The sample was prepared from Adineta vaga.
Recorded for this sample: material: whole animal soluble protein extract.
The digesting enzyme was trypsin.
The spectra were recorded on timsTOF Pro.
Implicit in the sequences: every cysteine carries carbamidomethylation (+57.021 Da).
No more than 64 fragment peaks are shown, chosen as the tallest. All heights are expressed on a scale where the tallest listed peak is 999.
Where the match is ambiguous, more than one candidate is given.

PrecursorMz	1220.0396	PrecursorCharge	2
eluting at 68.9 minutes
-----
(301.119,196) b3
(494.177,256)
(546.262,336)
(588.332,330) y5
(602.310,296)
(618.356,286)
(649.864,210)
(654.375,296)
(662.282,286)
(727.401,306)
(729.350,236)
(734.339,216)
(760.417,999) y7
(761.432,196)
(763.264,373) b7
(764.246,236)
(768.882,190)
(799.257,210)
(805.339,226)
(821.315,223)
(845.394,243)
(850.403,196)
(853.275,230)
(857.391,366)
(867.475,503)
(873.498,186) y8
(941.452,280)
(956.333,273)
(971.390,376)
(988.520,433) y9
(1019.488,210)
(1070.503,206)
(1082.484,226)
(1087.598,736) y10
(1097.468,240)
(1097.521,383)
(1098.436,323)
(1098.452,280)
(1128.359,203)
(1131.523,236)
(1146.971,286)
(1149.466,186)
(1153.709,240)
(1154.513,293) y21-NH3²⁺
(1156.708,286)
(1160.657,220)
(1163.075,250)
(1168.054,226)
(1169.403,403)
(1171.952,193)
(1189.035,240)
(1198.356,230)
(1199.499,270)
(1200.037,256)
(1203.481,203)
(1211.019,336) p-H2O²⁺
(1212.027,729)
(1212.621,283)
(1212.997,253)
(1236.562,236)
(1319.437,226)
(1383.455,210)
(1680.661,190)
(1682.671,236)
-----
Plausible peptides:
  NADMSEDM(ox)QQDAVDIATQALEK 80%
  NADM(ox)SEDMQQDAVDIATQALEK 10%